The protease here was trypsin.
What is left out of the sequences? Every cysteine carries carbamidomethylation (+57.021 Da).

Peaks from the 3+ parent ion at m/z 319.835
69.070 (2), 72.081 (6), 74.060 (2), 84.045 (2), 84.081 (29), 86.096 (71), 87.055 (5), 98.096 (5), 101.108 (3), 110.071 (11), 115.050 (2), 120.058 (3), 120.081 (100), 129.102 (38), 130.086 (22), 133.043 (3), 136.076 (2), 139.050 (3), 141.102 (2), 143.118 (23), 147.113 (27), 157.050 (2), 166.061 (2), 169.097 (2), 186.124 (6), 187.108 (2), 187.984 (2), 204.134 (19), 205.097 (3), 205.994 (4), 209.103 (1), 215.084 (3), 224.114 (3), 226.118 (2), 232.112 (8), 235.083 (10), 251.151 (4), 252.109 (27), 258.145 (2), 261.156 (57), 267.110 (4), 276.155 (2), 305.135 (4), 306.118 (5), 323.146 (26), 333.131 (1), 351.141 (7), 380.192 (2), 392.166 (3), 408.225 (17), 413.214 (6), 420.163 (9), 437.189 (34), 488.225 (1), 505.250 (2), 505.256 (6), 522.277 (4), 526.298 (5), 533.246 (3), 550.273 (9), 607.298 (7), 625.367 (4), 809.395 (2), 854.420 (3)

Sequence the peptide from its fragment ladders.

The neutral mass of the precursor (m/z 319.835, 3+) is 956.483 Da.

y ladder as read from the C-terminus, with water plus a proton (19.018) as the base:
y1 147.113: +128.095 = K
y2 204.134: +57.021 = G
y3 261.156: +57.022 = G
y4 408.225: +147.069 = F
Beyond the last y ion, up to the whole peptide (MH+): 549.27 = a gap that this step does not resolve

Series: b; read from: N-terminus; start: a proton (1.007):
b2 252.109: +251.102 = tentatively H + N, order unknown
b3 323.146: +71.037 = A
b4 437.189: +114.043 = N
b5 550.273: +113.084 = L/I

The steps fix [251.102 Da]ANLFGGK, where a mass stands for residues that they leave open. L stands for leucine or isoleucine, which have the same mass.

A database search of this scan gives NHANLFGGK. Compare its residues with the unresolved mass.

The gap of 251.102 is NH, calculated 251.102.
Peptide mass: 956.483 Da (calculated).

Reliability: 0.99
Fragment annotation:
- y(1)²⁺, 74.060
- imm K-NH3, 84.081
- imm L/I, 86.096
- a(1), 87.055
- imm K, 101.108
- imm H, 110.071
- int GG, 115.050
- imm F, 120.081
- y(1)-H2O, 129.102
- y(1)-NH3, 130.086
- y(1), 147.113
- y(2)-H2O, 186.124
- y(2)-NH3, 187.108
- y(2), 204.134
- int FG, 205.097
- int HA, 209.103
- a(2), 224.114
- b(2)-NH3, 235.083
- b(2), 252.109
- y(3), 261.156
- b(3)-H2O, 305.135
- b(3)-NH3, 306.118
- b(3), 323.146
- y(4), 408.225
- b(4)-NH3, 420.163
- b(4), 437.189
- a(5), 522.277
- b(5)-NH3, 533.246
- b(5), 550.273